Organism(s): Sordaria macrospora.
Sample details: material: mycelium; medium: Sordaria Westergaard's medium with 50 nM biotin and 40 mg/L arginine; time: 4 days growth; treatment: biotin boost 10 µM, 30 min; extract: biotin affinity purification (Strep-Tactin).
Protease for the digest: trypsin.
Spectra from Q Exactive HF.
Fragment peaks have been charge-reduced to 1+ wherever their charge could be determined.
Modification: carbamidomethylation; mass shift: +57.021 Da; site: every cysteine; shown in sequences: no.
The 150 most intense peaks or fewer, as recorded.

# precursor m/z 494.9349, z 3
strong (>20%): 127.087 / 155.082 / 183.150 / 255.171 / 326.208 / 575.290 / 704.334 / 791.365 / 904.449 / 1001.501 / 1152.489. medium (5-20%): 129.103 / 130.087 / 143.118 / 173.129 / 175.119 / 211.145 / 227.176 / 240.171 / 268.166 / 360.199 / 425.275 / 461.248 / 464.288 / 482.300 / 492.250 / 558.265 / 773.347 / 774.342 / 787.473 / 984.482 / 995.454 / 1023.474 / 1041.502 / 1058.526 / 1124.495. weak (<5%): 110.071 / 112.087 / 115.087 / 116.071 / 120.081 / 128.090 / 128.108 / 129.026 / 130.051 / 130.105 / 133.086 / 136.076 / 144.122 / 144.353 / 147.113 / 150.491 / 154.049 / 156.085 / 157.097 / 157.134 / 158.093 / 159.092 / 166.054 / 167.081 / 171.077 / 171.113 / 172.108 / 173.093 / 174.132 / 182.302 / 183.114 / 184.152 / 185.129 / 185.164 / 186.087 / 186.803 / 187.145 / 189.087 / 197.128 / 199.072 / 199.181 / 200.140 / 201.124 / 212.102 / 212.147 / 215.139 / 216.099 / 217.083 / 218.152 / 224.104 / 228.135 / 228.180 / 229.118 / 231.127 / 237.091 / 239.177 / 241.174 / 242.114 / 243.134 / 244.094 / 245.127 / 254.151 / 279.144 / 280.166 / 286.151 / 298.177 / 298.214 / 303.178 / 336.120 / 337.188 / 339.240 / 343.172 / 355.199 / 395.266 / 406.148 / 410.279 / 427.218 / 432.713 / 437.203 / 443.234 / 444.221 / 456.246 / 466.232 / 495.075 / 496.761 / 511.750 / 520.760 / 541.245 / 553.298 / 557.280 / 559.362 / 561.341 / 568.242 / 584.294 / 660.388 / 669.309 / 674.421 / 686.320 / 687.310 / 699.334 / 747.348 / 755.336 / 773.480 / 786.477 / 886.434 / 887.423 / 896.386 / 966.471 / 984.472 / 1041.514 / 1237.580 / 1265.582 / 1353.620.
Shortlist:
- (+27.99)-LLAVGPLSENTGQR (0.85)
PTMs: formylation on the N-terminus
Elemental formula: C63H107N19O22
Precursor mass error: -0.6 ppm
Intensity explained: 82%
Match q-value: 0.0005
From protein: Pyruvate carboxylase (SMACR_05967, A0A8S8ZUM7)
Neutral mass: 1481.783 Da
Residues whose order the peaks leave open: L1-L2
Assigned peaks:
175.12,y1
303.18,y2
360.20,y3
461.25,y4
231.13,y4²⁺
575.29,y5
704.33,y6
791.37,y7
904.45,y8
1001.50,y9
1058.53,y10
255.17,b2
326.21,b3
425.28,b4
482.30,b5
158.09,y1-NH3
286.15,y2-NH3
343.17,y3-NH3
443.23,y4-H2O
444.22,y4-NH3
557.28,y5-H2O
558.27,y5-NH3
279.14,y5-H2O²⁺
686.32,y6-H2O
687.31,y6-NH3
773.35,y7-H2O
774.34,y7-NH3
886.43,y8-H2O
887.42,y8-NH3
984.48,y9-NH3
492.25,y9-H2O²⁺
1041.50,y10-NH3
520.76,y10-H2O²⁺
464.29,b5-H2O
561.34,b6-H2O
674.42,b7-H2O
227.18,a2
298.21,a3
127.09,internal-GP-CO
129.10,internal-VG-CO
143.12,internal-AV-CO
155.08,internal-GP
157.10,internal-VG
157.13,internal-LA-CO
171.11,internal-AV
173.13,internal-LS-CO
183.11,internal-LS-H2O
183.15,internal-PL-CO
185.13,internal-LA
186.09,internal-GQ
189.09,internal-SE-CO
199.07,internal-SE-H2O
201.12,internal-LS
211.15,internal-PL
216.10,internal-NT
217.08,internal-SE
228.14,internal-AVG
244.09,internal-EN
254.15,internal-VGP
268.17,internal-GPL
280.17,internal-PLS-H2O
298.18,internal-PLS
355.20,internal-GPLS
427.22,internal-PLSE
112.09,imm. R-NH3
128.09,internal-GP-CO M+1
130.11,internal-VG-CO M+1
144.12,internal-AV-CO M+1
156.09,internal-GP M+1
174.13,internal-LS-CO M+1
184.15,internal-PL-CO M+1
212.15,internal-PL M+1
228.18,a2 M+1